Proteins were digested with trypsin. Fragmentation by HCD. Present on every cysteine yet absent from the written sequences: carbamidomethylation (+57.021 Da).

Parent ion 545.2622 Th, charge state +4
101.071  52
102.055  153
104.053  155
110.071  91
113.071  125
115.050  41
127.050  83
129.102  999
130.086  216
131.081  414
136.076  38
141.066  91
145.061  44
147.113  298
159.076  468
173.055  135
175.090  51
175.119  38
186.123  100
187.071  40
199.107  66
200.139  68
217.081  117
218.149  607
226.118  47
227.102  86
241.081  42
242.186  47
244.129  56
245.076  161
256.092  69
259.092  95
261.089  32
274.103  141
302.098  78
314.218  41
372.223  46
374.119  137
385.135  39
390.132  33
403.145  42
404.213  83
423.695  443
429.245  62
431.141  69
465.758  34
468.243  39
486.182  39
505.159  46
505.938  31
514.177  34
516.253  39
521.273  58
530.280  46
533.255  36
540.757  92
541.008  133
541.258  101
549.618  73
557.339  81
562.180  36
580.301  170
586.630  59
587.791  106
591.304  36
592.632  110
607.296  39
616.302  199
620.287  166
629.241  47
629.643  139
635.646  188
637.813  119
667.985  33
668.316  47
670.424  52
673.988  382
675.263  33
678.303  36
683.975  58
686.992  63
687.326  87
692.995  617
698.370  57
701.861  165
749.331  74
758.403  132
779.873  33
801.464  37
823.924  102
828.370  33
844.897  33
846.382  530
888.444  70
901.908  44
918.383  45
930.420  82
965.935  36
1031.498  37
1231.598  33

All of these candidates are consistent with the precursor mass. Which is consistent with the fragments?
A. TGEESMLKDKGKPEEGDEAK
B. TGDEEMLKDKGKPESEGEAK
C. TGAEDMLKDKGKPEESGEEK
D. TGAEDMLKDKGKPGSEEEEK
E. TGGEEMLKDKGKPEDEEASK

Best fit: B

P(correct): 99%
Interpreted peaks:
* 102.06 = E immonium
* 104.05 = M immonium
* 129.10 = y1-H2O
* 130.09 = y1-NH3
* 131.08 = a2
* 141.07 = b2-H2O
* 145.06 = internal-GD-CO
* 147.11 = y1
* 159.08 = b2
* 173.06 = internal-GD
* 186.12 = internal-KG
* 187.07 = internal-EG
* 199.11 = internal-PE-CO
* 200.14 = y2-H2O
* 217.08 = internal-ES
* 218.15 = y2
* 227.10 = internal-PE
* 241.08 = internal-EE-H2O
* 242.19 = internal-LK
* 244.13 = internal-KD
* 245.08 = internal-DE
* 256.09 = b3-H2O
* 259.09 = internal-EE
* 261.09 = internal-EM
* 274.10 = b3
* 302.10 = internal-GDE
* 314.22 = internal-KGK
* 372.22 = internal-KDK
* 374.12 = internal-DEE
* 385.14 = b4-H2O
* 390.13 = internal-EEM
* 403.15 = b4
* 404.21 = y4
* 423.70 = y8^2
* 429.25 = internal-KDKG
* 431.14 = internal-GDEE
* 468.24 = y13^3
* 505.16 = internal-DEEM
* 505.94 = y14^3
* 514.18 = b5-H2O
* 516.25 = y10^2
* 533.26 = y5
* 540.76 = precursor-H2O^4
* 541.01 = precursor-NH3^4
* 541.26 = precursor-NH3^4 iso1
* 549.62 = y15^3
* 580.30 = y11^2
* 592.63 = y16^3
* 620.29 = y6
* 629.24 = internal-PESEGE
* 635.65 = y17^3
* 637.81 = y12^2
* 673.99 = y18^3
* 693.00 = y19^3
* 701.86 = y13^2
* 749.33 = y7
* 758.40 = y14^2
* 779.87 = b14^2
* 823.92 = y15^2
* 828.37 = y8-H2O
* 846.38 = y8
* 888.44 = y16^2
* 1031.50 = y10